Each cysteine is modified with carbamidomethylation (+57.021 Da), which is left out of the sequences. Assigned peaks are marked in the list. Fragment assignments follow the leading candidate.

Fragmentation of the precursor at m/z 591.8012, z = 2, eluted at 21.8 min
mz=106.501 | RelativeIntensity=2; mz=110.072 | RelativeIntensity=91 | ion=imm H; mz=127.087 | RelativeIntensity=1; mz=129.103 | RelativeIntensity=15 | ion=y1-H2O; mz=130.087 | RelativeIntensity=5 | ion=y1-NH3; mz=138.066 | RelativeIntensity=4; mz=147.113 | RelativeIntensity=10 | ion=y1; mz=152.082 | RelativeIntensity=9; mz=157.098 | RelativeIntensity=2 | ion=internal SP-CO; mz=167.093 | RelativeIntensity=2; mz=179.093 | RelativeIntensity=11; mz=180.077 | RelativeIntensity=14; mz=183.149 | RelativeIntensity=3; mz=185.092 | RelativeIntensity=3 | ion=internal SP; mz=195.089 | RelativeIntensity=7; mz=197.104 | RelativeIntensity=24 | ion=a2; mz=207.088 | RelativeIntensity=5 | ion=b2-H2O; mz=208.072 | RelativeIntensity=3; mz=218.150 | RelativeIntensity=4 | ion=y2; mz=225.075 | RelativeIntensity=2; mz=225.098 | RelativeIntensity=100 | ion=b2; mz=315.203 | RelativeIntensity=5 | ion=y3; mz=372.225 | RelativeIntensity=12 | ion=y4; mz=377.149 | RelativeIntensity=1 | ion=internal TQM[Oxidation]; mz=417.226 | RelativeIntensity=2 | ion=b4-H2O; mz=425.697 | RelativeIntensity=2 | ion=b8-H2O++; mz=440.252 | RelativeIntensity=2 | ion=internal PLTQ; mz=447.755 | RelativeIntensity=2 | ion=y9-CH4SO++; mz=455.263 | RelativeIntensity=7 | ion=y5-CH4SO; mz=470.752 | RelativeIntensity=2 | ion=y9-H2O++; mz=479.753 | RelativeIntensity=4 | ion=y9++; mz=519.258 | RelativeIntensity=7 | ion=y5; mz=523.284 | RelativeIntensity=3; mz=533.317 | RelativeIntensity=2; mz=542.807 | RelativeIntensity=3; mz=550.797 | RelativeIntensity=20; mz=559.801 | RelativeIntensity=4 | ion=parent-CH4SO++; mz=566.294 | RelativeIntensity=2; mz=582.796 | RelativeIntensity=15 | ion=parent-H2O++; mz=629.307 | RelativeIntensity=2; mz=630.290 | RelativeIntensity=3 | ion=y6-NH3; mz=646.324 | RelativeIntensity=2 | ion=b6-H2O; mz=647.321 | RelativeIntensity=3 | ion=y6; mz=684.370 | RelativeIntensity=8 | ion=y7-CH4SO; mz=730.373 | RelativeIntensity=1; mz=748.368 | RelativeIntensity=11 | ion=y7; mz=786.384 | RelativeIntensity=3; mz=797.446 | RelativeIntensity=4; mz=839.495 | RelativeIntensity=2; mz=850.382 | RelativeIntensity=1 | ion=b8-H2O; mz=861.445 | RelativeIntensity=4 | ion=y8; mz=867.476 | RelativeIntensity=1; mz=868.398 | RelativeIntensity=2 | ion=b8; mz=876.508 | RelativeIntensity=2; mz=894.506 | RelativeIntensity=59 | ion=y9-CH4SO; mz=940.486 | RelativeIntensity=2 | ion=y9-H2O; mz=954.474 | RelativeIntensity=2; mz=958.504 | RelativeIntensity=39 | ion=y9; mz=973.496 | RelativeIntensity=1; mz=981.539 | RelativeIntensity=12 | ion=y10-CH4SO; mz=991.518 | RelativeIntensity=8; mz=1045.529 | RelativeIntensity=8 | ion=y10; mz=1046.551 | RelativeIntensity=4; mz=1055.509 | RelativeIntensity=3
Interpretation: HSPLTQM[Oxidation]GPAK
Assignment confidence: very high, 99%
Next best: none
Mods: oxidation on M7
Explained intensity: 80%
Organism: Homo sapiens
Observed mass: 1181.588 Da

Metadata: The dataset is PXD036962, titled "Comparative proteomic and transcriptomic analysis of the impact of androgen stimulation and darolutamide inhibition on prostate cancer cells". Organism(s): Homo sapiens. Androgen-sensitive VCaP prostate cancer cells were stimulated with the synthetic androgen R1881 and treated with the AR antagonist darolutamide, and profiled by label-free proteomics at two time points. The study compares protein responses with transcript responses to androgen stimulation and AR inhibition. Experimental condition: strain: VCaP; material: prostate cancer cell line. Digestion enzyme: trypsin. MS instrument: Q Exactive Plus | fragmentation: HCD.